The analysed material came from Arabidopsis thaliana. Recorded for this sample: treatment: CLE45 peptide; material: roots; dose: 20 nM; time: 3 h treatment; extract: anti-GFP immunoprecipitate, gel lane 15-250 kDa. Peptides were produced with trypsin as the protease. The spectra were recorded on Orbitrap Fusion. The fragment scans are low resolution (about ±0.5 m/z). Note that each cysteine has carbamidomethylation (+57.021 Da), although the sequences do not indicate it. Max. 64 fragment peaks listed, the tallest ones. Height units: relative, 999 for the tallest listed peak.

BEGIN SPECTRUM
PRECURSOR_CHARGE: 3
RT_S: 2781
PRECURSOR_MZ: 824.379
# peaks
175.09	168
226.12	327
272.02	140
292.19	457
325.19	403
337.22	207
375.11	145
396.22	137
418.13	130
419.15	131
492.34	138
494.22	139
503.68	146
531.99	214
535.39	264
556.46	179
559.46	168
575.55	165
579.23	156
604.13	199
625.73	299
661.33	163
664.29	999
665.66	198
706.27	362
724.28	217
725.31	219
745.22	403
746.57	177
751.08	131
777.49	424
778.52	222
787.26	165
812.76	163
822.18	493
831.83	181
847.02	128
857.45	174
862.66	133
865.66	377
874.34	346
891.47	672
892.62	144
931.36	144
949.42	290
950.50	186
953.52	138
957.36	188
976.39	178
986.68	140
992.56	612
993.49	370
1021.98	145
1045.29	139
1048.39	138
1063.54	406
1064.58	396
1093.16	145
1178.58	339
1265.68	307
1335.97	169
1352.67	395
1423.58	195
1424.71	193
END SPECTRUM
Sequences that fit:
* SGFAMTEPQVASSDATNIECSIR (confidence 99%)
PTMs: only the fixed ones | Chemical formula: C101H163N29O39S2 | Theoretical neutral mass: 2470.1104 Da | Share of listed intensity explained: 50% | Backbone bonds with an ion: 15 of 22 | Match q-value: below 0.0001 | Order not fixed by the main ion series: S1-F3, A4-M5, T6-E7, P8-Q9, C20-I22
Marked peaks: 175.09 (y1); 292.19 (b3); 494.22 (b5); 535.39 (y4); 604.13 (b12++); 664.29 (y5); 706.27 (b7-H2O); 724.28 (b7); 777.49 (y6); 778.52 (y6 13C); 874.34 (y16++); 891.47 (y7); 892.62 (y7 13C); 931.36 (b9-H2O); 949.42 (b9); 950.50 (b9 13C); 992.56 (y8); 993.49 (y8 13C); 1063.54 (y9); 1178.58 (y10); 1265.68 (y11); 1352.67 (y12); 1423.58 (y13); 1424.71 (y13 13C)